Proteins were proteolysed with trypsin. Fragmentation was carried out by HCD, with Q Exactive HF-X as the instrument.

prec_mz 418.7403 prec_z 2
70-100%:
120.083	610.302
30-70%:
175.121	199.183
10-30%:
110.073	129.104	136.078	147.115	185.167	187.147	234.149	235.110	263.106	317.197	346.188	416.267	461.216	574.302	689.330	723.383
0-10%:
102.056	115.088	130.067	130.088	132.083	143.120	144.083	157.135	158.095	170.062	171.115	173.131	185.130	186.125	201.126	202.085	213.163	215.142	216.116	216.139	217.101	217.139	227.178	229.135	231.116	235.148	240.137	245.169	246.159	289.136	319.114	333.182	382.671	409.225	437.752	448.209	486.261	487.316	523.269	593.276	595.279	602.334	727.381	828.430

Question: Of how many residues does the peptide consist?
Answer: 7 amino acid residues.

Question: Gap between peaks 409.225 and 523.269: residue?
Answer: With a residue mass of 114.043, asparagine (N) matches the gap of 114.044.

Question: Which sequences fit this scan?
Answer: LISNFSR (95%)

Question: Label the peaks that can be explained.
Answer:
m/z 120.083: imm(F)
m/z 610.302: y5
m/z 199.183: a2
m/z 175.121: y1
m/z 723.383: y6
m/z 227.178: b2
m/z 158.095: y1-NH3
m/z 409.225: y3
m/z 523.269: y4
m/z 593.276: y5-NH3
Probably co-isolated: FDIDGNR, charge 2, m/z 418.70; its peaks: b2 263.106, y3 346.188, y4 461.216, y5 574.302, y6 689.330